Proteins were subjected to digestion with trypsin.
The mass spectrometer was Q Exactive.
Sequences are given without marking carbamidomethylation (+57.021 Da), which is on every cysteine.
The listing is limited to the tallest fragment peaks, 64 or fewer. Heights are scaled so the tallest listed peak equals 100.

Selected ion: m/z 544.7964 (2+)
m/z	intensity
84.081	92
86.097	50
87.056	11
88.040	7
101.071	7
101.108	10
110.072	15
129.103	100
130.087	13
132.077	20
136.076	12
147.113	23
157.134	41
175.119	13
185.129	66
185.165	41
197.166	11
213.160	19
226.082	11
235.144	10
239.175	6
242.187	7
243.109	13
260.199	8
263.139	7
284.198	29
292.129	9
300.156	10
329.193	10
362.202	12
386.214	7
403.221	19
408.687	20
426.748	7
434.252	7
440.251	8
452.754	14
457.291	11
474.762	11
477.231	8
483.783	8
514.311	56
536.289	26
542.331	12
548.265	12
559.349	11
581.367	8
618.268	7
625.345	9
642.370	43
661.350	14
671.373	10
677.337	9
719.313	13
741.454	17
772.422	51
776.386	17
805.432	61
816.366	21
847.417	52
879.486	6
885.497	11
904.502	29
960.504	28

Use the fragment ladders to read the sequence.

The neutral mass of the precursor (m/z 544.7964, 2+) is 1087.578 Da.

y ions, from the C-terminus, starting at water plus a proton (19.018):
y1 147.113: +128.095 = K
y3 362.202: +215.089 = a mass that would fit N + T, or Q + S
y4 477.231: +115.029 = D
y5 548.265: +71.034 = A
y6 661.350: +113.085 = L/I
y7 776.386: +115.036 = D
y8 847.417: +71.031 = A
y9 960.504: +113.087 = L/I
Last y ion to whole peptide (MH+): 128.08 = K

Result: KLADLAD<gap 215.089>K, incomplete where a mass is shown. Each L may be isoleucine.

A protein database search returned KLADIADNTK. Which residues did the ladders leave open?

Gap 215.089 -> NT (215.091)
Calculated mass 1087.587 Da; observed 1087.578 Da.

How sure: very likely
Assigned peaks:
imm K-NH3 84.081
imm L/I 86.097
imm N 87.056
imm D 88.040
a1 101.108
y1-H2O 129.103
y1-NH3 130.087
y1 147.113
b2 242.187
int LAD 300.156
y3 362.202
y4 477.231
precursor-NH3²⁺ 536.289
y5 548.265
y6 661.350
y7 776.386
y8 847.417
y9 960.504